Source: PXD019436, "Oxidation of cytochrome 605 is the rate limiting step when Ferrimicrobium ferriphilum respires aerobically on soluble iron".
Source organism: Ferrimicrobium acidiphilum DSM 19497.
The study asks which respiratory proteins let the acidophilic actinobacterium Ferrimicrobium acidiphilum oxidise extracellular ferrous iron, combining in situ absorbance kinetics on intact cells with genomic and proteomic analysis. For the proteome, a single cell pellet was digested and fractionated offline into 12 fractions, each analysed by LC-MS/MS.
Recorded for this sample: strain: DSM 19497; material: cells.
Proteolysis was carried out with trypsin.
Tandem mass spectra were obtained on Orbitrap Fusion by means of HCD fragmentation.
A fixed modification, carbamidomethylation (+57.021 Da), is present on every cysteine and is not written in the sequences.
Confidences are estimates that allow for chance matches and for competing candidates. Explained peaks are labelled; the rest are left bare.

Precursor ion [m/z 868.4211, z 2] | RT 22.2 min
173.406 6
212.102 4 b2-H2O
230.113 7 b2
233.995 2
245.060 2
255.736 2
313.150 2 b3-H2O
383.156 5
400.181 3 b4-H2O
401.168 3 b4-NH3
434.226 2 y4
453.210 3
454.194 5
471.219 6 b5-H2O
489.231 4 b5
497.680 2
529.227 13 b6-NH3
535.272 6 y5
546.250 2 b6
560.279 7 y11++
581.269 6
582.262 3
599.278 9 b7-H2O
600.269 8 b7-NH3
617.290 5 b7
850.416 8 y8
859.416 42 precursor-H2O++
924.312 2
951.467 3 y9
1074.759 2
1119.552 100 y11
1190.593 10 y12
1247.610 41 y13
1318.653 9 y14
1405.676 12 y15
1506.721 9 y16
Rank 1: QTTSAGAPATESVTASEK (0.99)
Elemental formula: C70H118N20O31 | Precursor mass error: +0.3 ppm | Cleavages seen: 10 of 17 | Protein's organism: Ferrimicrobium acidiphilum | Order not fixed by the main ion series: Q1-T2, P8-A9, E11-V13, A15-K18